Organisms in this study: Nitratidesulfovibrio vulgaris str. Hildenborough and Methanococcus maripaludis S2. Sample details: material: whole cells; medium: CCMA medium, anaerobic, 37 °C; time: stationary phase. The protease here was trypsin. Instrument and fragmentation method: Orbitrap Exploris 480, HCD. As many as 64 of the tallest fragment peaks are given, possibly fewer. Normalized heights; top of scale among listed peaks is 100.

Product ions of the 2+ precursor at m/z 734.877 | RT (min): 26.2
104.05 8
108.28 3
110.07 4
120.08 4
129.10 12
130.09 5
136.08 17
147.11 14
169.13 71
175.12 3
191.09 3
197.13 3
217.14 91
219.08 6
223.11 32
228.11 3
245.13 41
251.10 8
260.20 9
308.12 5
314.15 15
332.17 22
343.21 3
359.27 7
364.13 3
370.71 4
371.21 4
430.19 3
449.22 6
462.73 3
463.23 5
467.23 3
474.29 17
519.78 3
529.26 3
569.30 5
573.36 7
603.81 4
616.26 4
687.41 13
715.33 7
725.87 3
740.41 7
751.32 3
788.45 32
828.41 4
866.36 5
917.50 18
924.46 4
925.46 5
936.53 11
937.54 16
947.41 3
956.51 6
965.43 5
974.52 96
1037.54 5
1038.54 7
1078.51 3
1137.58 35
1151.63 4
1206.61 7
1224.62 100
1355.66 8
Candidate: LMSYGETNVDVIK, 0.50; LMSYGETNVDVLK, 0.50
Leucine and isoleucine cannot be told apart here.
What each peak is (first sequence):
147.11: y(1)
260.20: y(2)
359.27: y(3)
474.29: y(4)
573.36: y(5)
687.41: y(6)
788.45: y(7)
917.50: y(8)
974.52: y(9)
1137.58: y(10)
569.30: y(10)²⁺
1224.62: y(11)
1355.66: y(12)
245.13: b(2)
332.17: b(3)
129.10: y(1)-H2O
130.09: y(1)-NH3
956.51: y(9)-H2O
1206.61: y(11)-H2O
603.81: y(11)-H2O²⁺
314.15: b(3)-H2O
217.14: a(2)
725.87: parent-H2O²⁺
191.09: int(MS-CO)
219.08: int(MS)
223.11: int(SY-CO)
251.10: int(SY)
308.12: int(SYG)
430.19: int(TNVD)
104.05: imm M
136.08: imm Y
Probably mixed in: LDRGQPDAALILPVPGKDAPR (3+, m/z 733.75): y(1) 175.12, y(3) 343.21, y(7) 740.41, b(9) 924.46, y(9) 936.53, b(10) 1037.54